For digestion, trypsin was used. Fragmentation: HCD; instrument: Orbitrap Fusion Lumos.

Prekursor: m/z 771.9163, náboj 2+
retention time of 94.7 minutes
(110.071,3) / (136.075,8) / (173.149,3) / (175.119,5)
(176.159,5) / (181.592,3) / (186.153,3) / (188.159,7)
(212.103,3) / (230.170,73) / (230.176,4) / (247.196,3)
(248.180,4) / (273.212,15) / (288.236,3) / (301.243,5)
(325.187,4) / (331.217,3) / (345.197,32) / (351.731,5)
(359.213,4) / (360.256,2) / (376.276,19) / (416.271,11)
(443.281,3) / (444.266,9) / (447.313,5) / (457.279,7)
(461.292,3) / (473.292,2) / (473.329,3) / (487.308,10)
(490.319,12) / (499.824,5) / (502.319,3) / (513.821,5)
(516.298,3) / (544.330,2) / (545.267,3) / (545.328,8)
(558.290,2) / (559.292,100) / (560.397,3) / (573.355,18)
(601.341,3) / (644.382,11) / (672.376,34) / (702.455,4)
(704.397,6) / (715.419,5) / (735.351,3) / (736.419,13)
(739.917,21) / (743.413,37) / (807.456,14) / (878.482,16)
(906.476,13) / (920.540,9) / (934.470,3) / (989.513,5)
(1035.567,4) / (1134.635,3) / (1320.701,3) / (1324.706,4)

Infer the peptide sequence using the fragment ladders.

With m/z 771.9163 and charge 2+, the precursor has a neutral mass of 1541.818 Da.

b series, read from the N-terminus, beginning at a proton (1.007):
b1 345.197: +344.190 = D with the terminal +229.16
b2 444.266: +99.069 = V
b3 559.292: +115.026 = D
b4 672.376: +113.084 = L/I
b5 743.413: +71.037 = A
b6 906.476: +163.063 = Y
From: last b ion; to: whole peptide (MH+ - H2O); difference: 618.34 = a gap of unknown composition

Combined: (+229.16)-DVDLAY<618.34>. These steps give only the mass of each gap. I and L are not distinguished.

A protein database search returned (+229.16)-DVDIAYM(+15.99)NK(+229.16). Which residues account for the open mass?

M(+15.99)NK(+229.16) weighs 618.336, for the gap of 618.34.
The whole peptide comes to 1541.817 Da, against 1541.818 measured.

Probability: 99%
Explained peaks: 559.292: b3 | 230.170: intact tag | 743.413: b5 | 672.376: b4 | 345.197: b1 | 739.917: parent-CH4SO^2 | 376.276: y1 | 573.355: y3-CH4SO | 878.482: a6 | 807.456: y5-CH4SO | 906.476: b6 | 736.419: y4-CH4SO | 490.319: y2 | 416.271: a2 | 644.382: a4 | 444.266: b2 | 920.540: y6-CH4SO | 136.075: imm. Y | 715.419: a5 | 989.513: b7-CH4SO | 1035.567: y7-CH4SO | 1134.635: y8-CH4SO | 473.292: y2-NH3